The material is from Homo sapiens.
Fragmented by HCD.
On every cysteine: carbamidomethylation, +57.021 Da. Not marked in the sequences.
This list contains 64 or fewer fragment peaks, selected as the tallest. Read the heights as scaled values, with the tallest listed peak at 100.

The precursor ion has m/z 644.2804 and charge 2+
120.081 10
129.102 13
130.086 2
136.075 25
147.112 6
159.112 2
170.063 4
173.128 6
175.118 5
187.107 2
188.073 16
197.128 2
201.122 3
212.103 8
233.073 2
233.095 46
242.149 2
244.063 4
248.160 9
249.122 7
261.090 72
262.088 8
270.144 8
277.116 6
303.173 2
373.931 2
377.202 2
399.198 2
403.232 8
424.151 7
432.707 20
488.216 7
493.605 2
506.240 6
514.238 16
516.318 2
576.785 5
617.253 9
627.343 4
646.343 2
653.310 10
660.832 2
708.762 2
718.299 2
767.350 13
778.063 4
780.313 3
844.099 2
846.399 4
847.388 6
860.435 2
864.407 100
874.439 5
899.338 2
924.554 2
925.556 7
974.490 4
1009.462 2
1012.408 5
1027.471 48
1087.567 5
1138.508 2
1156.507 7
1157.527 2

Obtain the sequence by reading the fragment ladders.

The precursor is at m/z 644.2804, its charge is 2+, and its neutral mass is 1286.546 Da.

For the y series, read from the C-terminus and start from water plus a proton (19.018):
y1 147.112: +128.094 = K
y2 248.160: +101.048 = T
y3 377.202: +129.042 = E
y4 506.240: +129.038 = E
y5 653.310: +147.070 = F
y6 767.350: +114.040 = N
y7 864.407: +97.057 = P
y8 1027.471: +163.064 = Y
y9 1156.507: +129.036 = E
How far from the last y ion to MH+? 131.05 = M

b ions in order from the N-terminus, measured from a proton (1.007):
b2 261.090: +260.083 = possibly E + M (order not shown)
b3 424.151: +163.061 = Y

Assigned peptide MEYPNFEETK, theoretical mass 1286.549 Da.

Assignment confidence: 99%
Peaks accounted for: 120.081 [immonium F] | 129.102 [y(1)-H2O] | 130.086 [y(1)-NH3] | 136.075 [immonium Y] | 147.112 [y(1)] | 212.103 [internal PN] | 233.095 [a(2)] | 248.160 [y(2)] | 249.122 [internal FE-CO] | 261.090 [b(2)] | 277.116 [internal FE] | 377.202 [y(3)] | 424.151 [b(3)] | 432.707 [y(7)++] | 506.240 [y(4)] | 514.238 [y(8)++] | 617.253 [internal PNFEE] | 653.310 [y(5)] | 718.299 [internal PNFEET] | 767.350 [y(6)] | 846.399 [y(7)-H2O] | 847.388 [y(7)-NH3] | 864.407 [y(7)] | 1009.462 [y(8)-H2O] | 1027.471 [y(8)] | 1138.508 [y(9)-H2O] | 1156.507 [y(9)]